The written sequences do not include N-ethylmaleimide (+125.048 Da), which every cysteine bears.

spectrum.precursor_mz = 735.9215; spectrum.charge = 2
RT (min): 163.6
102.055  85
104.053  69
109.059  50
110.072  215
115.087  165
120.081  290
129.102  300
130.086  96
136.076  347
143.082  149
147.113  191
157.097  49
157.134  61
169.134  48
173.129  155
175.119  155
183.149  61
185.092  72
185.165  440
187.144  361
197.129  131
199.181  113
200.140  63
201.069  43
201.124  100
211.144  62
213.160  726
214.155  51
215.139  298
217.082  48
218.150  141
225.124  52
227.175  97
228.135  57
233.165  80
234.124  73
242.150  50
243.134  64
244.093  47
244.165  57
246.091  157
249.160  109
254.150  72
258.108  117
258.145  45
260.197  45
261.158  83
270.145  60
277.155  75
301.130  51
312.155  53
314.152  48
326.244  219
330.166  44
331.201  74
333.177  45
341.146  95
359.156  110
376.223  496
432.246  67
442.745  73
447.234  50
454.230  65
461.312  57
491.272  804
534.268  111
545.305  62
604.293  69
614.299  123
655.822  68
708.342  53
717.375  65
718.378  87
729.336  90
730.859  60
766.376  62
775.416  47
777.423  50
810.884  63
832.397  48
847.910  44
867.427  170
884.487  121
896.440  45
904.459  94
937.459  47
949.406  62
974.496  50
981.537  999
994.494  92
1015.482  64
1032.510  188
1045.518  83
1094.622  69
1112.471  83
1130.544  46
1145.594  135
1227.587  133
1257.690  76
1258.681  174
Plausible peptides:
* VILIQEQLSWNK	high
Modifications: none; Calculated mass: 1469.8242 Da; Share of listed intensity explained: 24%; Cleavages seen: 9 of 11; From protein: DNA-directed RNA polymerase III subunit RPC2 (Polr3B, P25167); Measured neutral mass: 1469.828 Da
Fragment matches: {"102.055": "E immonium", "129.102": "y1-H2O", "130.086": "y1-NH3", "147.113": "y1", "185.165": "a2", "213.160": "b2", "261.158": "y2", "326.244": "b3", "447.234": "y3", "534.268": "y4", "775.416": "y6", "904.459": "y7", "1015.482": "y8-NH3", "1032.510": "y8", "1145.594": "y9", "1258.681": "y10"}

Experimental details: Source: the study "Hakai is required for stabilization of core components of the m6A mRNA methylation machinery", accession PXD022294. This one is from Drosophila melanogaster. Experimental condition: strain: S2R+; material: cells; genotype: control knockdown (lacZ dsRNA). Protease: trypsin. These are HCD spectra acquired on Q Exactive Plus.